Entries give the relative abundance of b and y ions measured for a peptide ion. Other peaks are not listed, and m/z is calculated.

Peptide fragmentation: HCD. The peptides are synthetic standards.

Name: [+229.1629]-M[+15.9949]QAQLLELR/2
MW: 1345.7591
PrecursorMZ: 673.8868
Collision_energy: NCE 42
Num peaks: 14
175.119 76 y1+
288.203 100 y2+
417.246 6 y3+
505.264 6 b2+
530.330 9 y4+
576.301 5 b3+
643.414 7 y5+
704.360 12 b4+
771.472 8 y6+
817.444 7 b5+
842.509 20 y7+
930.528 2 b6+
970.568 25 y8+
1059.571 2 b7+

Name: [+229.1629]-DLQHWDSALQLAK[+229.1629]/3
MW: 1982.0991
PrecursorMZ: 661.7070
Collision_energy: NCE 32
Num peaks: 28
345.197 4 b1+
362.203 36 b4++
376.276 38 y1+
447.313 100 y2+
455.243 23 b5++
458.281 4 b2+
512.756 92 b6++
556.272 70 b7++
560.397 85 y3+
586.340 40 b3+
591.791 88 b8++
648.333 52 b9++
688.456 74 y4+
699.391 4 y10++
712.362 59 b10++
723.399 43 b4+
768.904 13 b11++
801.540 40 y5+
804.423 2 b12++
872.577 11 y6+
909.478 3 b5+
959.609 16 y7+
1024.505 5 b6+
1074.636 20 y8+
1111.537 2 b7+
1182.574 5 b8+
1260.715 4 y9+
1295.658 7 b9+

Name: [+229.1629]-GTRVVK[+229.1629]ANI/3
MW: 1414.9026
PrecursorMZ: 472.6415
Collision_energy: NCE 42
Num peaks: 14
132.102 24 y1+
246.145 18 y2+
272.674 100 b3++
287.192 27 b1+
371.742 14 b5++
387.258 24 y5++
388.239 45 b2+
514.843 8 y7++
544.340 51 b3+
643.409 35 b4+
674.440 45 y4+
742.477 65 b5+
773.508 25 y5+
872.577 20 y6+

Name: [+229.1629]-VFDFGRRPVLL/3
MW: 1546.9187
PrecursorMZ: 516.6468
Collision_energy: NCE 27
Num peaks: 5
132.102 1 y1+
245.186 1 y2+
479.303 100 y8++
554.317 1 b7++
591.334 31 b3+

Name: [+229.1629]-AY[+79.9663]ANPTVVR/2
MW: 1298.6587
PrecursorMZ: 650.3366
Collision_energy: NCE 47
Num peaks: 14
175.119 100 y1+
274.187 20 y2+
301.207 34 b1+
373.256 12 y3+
474.303 3 y4+
544.237 33 b2+
571.356 28 y5+
615.274 20 b3+
685.399 4 y6+
729.317 91 b4+
756.436 5 y7+
826.370 4 b5+
927.417 1 b6+
999.466 2 y8+